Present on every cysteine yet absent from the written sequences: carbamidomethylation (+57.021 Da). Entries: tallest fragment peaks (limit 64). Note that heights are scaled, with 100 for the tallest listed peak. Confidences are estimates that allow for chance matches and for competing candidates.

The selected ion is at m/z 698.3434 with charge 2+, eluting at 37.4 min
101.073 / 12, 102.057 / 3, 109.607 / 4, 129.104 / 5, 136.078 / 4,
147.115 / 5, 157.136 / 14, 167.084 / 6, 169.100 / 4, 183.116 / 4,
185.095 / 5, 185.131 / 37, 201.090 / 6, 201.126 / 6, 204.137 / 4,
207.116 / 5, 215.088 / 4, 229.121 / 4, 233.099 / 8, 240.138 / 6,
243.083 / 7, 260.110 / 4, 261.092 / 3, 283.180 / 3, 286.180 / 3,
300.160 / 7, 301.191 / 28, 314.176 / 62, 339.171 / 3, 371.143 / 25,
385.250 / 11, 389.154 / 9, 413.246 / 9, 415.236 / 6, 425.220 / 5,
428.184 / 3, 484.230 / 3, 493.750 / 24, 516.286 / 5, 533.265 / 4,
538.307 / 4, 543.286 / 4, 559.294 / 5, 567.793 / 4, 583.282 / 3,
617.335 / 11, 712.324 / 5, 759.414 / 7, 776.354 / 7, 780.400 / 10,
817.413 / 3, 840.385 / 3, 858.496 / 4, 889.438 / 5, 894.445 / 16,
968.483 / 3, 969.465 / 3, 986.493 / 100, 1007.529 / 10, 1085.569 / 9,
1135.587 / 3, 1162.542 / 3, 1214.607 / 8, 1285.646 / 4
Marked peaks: y1 +K at 147.115, y2 +G at 204.137, y3 +P at 301.191, y4 +N at 415.236, y5 +T at 516.286, y6 +T at 617.335, y7 +Y at 780.400, y8 +N at 894.445, y9 +L at 1007.529, y10 +Q at 1135.587, b2 +EM at 261.092, b3 +Q at 389.154, y1-H2O at 129.104, y3-H2O at 283.180, y10-H2O++ at 559.294, b2-H2O at 243.083, b3-H2O at 371.143, b4-H2O at 484.230, a1 at 102.057, a2 at 233.099, imm. Q at 101.073, imm. Y at 136.078
Peptide candidates:
- EMQLNYTTNPGK (confident)
Modifications: none; Molecular formula: C59H94N16O21S; Precursor mass error: +15.9 ppm; Explained intensity: 31%; Cleavages seen: 10 of 11; Order taken from the database: E1-M2

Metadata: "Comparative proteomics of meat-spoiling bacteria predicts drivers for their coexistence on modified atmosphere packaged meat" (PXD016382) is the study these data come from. Conditions of this sample: material: bacterial cells; medium: meat simulation medium; time: exponential growth phase. Proteins were proteolysed with trypsin. The mass spectrometer used was Q Exactive HF-X, with HCD as the fragmentation method.